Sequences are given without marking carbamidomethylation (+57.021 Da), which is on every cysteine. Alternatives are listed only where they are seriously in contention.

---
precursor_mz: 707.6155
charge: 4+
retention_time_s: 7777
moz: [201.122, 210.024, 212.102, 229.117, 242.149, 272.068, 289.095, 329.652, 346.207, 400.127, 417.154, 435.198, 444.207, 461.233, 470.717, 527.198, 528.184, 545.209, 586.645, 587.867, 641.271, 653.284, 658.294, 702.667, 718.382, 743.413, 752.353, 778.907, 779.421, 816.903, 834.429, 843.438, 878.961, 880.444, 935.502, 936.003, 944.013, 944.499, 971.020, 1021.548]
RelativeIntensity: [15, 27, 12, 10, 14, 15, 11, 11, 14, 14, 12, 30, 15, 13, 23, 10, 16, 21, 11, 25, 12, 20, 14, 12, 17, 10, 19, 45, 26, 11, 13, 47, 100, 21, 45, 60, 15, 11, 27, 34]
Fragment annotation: 878.961: y(16)++; 936.003: y(17)++ 13C; 843.438: y(15)++; 935.502: y(17)++; 1021.548: y(19)++; 971.020: y(18)++; 545.209: b(4); 528.184: b(4)-NH3; 272.068: b(2)-NH3; 444.207: y(4)-NH3; 400.127: b(3)-NH3; 658.294: b(5); 242.149: QL internal; 346.207: y(3); 834.429: y(15)-H2O++; 461.233: y(4); 641.271: b(5)-NH3; 417.154: b(3); 289.095: b(2); 527.198: b(4)-H2O
Call: QCQQLQTAIAEAEQRGELALKDAQK - 0.99
Modified residues: only the fixed ones | Chemical formula: C117H199N37O42S | Precursor error: +1.2 ppm | Matched intensity: 58% | Protein: Keratin, type II cytoskeletal 79 (KRT79, Q5XKE5) | Protein's organism: Homo sapiens | Order not shown by the fragments: Q1-C2, E11-K21, A23-K25

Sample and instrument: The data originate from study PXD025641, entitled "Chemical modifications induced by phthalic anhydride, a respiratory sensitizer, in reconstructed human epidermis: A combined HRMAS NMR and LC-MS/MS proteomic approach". Taxon: Homo sapiens. Recorded for this sample: material: reconstructed human epidermis. enzyme=trypsin. Mass spectrometer used: Q Exactive HF.